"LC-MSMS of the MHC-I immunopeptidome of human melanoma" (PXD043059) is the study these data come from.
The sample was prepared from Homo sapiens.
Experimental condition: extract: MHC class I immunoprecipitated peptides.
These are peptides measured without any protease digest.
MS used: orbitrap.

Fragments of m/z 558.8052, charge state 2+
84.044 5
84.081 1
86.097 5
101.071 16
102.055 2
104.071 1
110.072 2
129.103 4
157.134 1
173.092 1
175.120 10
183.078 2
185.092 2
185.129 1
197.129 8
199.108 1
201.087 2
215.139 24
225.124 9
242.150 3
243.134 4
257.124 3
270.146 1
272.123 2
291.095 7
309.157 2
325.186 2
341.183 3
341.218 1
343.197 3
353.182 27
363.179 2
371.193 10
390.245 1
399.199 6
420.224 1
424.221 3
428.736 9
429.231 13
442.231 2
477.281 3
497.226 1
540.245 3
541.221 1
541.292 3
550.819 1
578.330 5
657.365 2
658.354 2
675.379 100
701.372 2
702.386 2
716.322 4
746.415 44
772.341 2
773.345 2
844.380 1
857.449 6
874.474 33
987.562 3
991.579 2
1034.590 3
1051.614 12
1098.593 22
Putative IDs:
1. EIQAPTSSKR (0.99)
Molecular formula: C46H81N15O17 | Error: +2.1 ppm | Cleavages seen: 8 of 9
Marked peaks:
84.044,imm(E-H2O)
84.081,imm(K-NH3)
86.097,imm(L/I)
101.071,imm(Q)
102.055,a(1)
175.120,y(1)
199.108,PT internal
215.139,a(2)
225.124,b(2)-H2O
242.150,IQ internal
243.134,b(2)
270.146,APT internal
343.197,a(3)
353.182,b(3)-H2O
371.193,b(3)
390.245,y(3)
424.221,b(4)-H2O
428.736,y(8)-H2O++
429.231,y(8)-NH3++
442.231,b(4)
477.281,y(4)
578.330,y(5)
657.365,y(6)-H2O
658.354,y(6)-NH3
675.379,y(6)
746.415,y(7)
857.449,y(8)-NH3
874.474,y(8)
987.562,y(9)